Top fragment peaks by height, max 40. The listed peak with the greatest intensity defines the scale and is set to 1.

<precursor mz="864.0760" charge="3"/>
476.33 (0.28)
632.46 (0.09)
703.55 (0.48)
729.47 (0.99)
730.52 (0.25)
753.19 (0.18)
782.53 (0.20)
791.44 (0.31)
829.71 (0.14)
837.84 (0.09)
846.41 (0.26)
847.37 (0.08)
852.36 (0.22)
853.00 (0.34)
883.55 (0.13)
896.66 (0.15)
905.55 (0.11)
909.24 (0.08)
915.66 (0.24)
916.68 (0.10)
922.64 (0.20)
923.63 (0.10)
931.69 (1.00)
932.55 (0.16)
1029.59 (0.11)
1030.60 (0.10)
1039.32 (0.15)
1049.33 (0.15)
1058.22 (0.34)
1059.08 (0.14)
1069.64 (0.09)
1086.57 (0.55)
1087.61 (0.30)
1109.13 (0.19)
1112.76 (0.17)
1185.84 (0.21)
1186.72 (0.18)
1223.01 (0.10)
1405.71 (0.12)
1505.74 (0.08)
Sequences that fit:
  TTM(+15.99)FN(+0.98)GLTGSSQYVGNWPGVTVEK (85%)
Modifications: oxidation on M3 and deamidation on N5 | Intensity explained: 68%
Fragment assignments: 476.33 [y4]; 632.46 [y6]; 729.47 [y7]; 915.66 [y8]; 1029.59 [y9]; 1086.57 [y10]; 883.55 [b8]; 1405.71 [b13]; 703.55 [b13++]; 753.19 [b14++]; 931.69 [b17++]; 1058.22 [b20++]; 1223.01 [b23++]; 1069.64 [y10-NH3]; 829.71 [b16-H2O++]; 1049.33 [b20-H2O++]; 782.53 [b7 or y14++]; 922.64 [b17-H2O++ or b9-H2O]; 1185.84 [y11 or y22-H2O++]; 730.52 [y7 isotope]; 916.68 [y8 isotope]; 1087.61 [y10 isotope]

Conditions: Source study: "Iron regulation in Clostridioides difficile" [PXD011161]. Sample from Clostridioides difficile 050-P50-2011. Conditions of this sample: material: cells (cytoplasmic proteome); genotype: wild type; treatment: low iron; dose: 0.2 µM iron; time: exponential growth phase; medium: Clostridium difficile minimal medium (CDMM). The proteins were cleaved with trypsin. Spectra were acquired by CID fragmentation; the instrument was LTQ Orbitrap Elite. Fragments were measured at unit resolution, so match them within 0.5 m/z.